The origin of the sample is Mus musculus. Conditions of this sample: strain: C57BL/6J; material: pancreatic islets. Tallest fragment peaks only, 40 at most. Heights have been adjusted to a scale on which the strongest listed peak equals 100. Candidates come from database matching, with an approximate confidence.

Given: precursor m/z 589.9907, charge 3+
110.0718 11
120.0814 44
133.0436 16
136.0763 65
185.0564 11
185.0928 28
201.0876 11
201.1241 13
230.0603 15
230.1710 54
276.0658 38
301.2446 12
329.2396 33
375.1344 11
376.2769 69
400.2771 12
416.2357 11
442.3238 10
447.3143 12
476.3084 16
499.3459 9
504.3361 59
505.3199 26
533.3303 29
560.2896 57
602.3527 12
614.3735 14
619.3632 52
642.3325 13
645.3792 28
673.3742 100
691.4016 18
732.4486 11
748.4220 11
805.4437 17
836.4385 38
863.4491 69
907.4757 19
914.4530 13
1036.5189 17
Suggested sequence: (+229.16)-N(+0.98)ASGIYAEIDGAK(+229.16) [firm, 99%]
Modifications: a TMT 6/10/11-plex tag on the N-terminus, deamidation on N1 and a TMT 6/10/11-plex tag on K13
Monoisotopic mass: 1766.9456 Da
Precursor mass error: +2.6 ppm
Backbone bonds with an ion: 10 of 12
From protein: Laminin subunit alpha-4 (Lama4, P97927)
Position in protein: 550-562
Protein's organism: Mus musculus
Stretches of unproven order: N1-A2, S3-G4
Assigned peaks: 376.2769 y1, 447.3143 y2, 504.3361 y3, 619.3632 y4, 732.4486 y5, 416.2357 b2, 560.2896 b4, 673.3742 b5, 836.4385 b6, 907.4757 b7, 1036.5189 b8, 645.3792 a5, 201.0876 AE internal, 136.0763 imm Y, 230.1710 whole tag